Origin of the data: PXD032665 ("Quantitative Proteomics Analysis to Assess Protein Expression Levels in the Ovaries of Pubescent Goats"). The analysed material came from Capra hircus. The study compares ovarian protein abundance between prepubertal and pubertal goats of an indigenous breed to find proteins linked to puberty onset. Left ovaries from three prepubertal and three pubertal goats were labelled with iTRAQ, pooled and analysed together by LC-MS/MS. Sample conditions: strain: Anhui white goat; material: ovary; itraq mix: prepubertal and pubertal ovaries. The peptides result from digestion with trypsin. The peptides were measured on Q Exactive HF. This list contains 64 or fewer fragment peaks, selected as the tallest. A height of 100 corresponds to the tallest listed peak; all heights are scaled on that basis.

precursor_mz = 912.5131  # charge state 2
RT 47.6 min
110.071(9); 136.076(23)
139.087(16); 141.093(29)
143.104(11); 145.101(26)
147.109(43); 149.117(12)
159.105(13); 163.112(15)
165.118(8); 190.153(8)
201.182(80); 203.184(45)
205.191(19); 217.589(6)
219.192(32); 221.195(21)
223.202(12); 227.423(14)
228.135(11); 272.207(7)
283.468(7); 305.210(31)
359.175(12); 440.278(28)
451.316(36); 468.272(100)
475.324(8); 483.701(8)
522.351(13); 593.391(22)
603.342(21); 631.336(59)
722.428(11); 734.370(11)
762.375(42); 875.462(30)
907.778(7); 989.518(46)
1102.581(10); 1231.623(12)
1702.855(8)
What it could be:
- (itraq8)-YYMLNIEAAK(itraq8) (near certain, 99%)
Mods: an iTRAQ 8-plex tag on the N-terminus and an iTRAQ 8-plex tag on K10
Bonds covered: 8 of 9
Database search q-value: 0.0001
Observed mass: 1823.012 Da
Stretches of unproven order: N5-I6
Peak assignments:
| m/z | ion |
|---|---|
| 451.316 | y(1) |
| 522.351 | y(2) |
| 593.391 | y(3) |
| 722.428 | y(4) |
| 468.272 | b(1) |
| 631.336 | b(2) |
| 762.375 | b(3) |
| 875.462 | b(4) |
| 1102.581 | b(6) |
| 1231.623 | b(7) |
| 440.278 | a(1) |
| 603.342 | a(2) |
| 734.370 | a(3) |
| 359.175 | internal MLN |
| 136.076 | immonium Y |
| 305.210 | cleaved tag |